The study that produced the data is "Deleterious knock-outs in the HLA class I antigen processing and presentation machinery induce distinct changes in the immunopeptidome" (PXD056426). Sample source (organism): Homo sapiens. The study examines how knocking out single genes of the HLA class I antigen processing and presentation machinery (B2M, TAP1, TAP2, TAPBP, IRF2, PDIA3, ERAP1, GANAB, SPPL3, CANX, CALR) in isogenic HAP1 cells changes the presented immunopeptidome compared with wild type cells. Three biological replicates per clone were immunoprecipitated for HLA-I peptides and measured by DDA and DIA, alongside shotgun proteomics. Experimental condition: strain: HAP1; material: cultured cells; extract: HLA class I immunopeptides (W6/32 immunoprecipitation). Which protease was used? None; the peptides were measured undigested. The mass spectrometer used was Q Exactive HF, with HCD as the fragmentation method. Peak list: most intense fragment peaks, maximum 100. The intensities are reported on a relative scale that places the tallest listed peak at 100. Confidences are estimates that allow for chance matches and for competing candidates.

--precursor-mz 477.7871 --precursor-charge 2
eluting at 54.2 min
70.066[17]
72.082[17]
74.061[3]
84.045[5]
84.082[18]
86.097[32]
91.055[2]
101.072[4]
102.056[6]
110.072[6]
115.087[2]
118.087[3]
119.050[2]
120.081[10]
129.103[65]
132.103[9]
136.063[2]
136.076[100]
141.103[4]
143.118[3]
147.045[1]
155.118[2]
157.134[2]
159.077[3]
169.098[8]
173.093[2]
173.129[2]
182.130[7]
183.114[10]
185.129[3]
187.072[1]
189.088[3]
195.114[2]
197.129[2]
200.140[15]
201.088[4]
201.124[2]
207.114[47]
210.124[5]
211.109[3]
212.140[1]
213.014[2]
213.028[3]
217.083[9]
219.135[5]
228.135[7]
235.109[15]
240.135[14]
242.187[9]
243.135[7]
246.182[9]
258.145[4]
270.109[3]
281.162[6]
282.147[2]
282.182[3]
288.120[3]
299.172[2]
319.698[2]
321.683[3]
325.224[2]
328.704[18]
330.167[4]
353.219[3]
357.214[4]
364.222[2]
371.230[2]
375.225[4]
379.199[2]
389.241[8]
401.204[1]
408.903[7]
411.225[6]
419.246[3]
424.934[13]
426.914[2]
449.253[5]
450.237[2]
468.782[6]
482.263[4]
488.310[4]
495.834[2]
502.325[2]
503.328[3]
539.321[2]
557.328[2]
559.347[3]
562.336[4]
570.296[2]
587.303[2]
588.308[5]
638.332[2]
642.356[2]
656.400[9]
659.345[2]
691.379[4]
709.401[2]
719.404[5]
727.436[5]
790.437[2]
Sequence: QVAPAIEKV - near certain
Molecular formula: C43H75N11O13
Calculated mass: 953.5546 Da
Share of listed intensity explained: 36%
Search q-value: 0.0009
From protein: Microtubule cross-linking factor 1 (MTCL1, Q9Y4B5)
Position in protein: 1688-1696
Observed mass: 953.560 Da
Residues whose order the peaks leave open: Q1-V2
Peak labels:
Imm-L/I	86.097
Imm-K-NH3	84.082
y6++	328.704
Imm-P	70.066
Imm-V	72.082
a2+	200.140
internal APA	240.135
y6+	656.400
y2+	246.182
b2+	228.135
parent-H2O++	468.782
b3-H2O+	281.162
Imm-E	102.056
internal PAIE	411.225
b2-H2O+	210.124
Imm-E-H2O	84.045
y7+	727.436
b5-H2O+	449.253
b6-H2O+	562.336
a1+	101.072
b7-H2O+	691.379
y3+	375.225
y3-H2O+	357.214
y4+	488.310
y1+	118.087
b8++	419.246
internal PAI	282.182
y5+	559.347
internal APAI	353.219
b2-NH3+	211.109
b3-NH3+	282.147
internal IEK	371.230
internal PAIEK	539.321
b3+	299.172
b5-NH3+	450.237
y6-H2O++	319.698
y7++	364.222
b4-NH3+	379.199